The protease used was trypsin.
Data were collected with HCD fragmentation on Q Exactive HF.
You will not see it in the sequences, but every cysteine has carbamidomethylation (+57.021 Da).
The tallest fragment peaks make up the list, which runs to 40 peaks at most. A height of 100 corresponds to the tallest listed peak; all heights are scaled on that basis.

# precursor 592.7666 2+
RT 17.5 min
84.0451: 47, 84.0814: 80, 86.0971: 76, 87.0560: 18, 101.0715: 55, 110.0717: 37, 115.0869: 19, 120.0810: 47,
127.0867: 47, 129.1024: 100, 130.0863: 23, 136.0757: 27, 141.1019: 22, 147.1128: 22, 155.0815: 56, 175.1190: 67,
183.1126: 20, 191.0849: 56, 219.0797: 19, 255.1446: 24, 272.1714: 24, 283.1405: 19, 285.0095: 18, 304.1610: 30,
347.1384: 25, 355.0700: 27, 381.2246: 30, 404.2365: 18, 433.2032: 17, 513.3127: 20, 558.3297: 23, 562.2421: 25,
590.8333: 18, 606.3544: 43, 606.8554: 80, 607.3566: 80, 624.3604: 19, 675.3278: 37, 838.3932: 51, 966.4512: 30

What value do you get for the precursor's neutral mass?
1183.519 Da; that is (m/z − 1.00728) times 2.

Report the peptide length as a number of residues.
The peptide has 9 residues.

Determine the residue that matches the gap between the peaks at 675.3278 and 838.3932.
The residue mass of tyrosine (Y) is 163.0633, which matches the gap of 163.0654.

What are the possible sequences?
* M(ox)AQYLEEER (prob. 99%)

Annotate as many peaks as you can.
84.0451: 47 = E-H2O immonium, 84.0814: 80 = ?, 86.0971: 76 = L/I immonium, 87.0560: 18 = ?, 101.0715: 55 = Q immonium, 110.0717: 37 = ?, 115.0869: 19 = ?, 120.0810: 47 = ?,
127.0867: 47 = ?, 129.1024: 100 = ?, 130.0863: 23 = ?, 136.0757: 27 = Y immonium, 141.1019: 22 = ?, 147.1128: 22 = ?, 155.0815: 56 = b2-CH4SO, 175.1190: 67 = y1,
183.1126: 20 = ?, 191.0849: 56 = a2, 219.0797: 19 = b2, 255.1446: 24 = ?, 272.1714: 24 = ?, 283.1405: 19 = b3-CH4SO, 285.0095: 18 = ?, 304.1610: 30 = y2,
347.1384: 25 = b3, 355.0700: 27 = ?, 381.2246: 30 = ?, 404.2365: 18 = ?, 433.2032: 17 = y3, 513.3127: 20 = ?, 558.3297: 23 = ?, 562.2421: 25 = y4,
590.8333: 18 = ?, 606.3544: 43 = ?, 606.8554: 80 = ?, 607.3566: 80 = ?, 624.3604: 19 = ?, 675.3278: 37 = y5, 838.3932: 51 = y6, 966.4512: 30 = y7

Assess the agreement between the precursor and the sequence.
Error +0.6 ppm vs. calculated m/z 592.7662.

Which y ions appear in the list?
y1, y2, y3, y4, y5, y6 and y7.

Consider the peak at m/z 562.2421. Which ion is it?
At m/z 562.2421: y4, corresponding to the last 4 residues (EEER), charge 1+.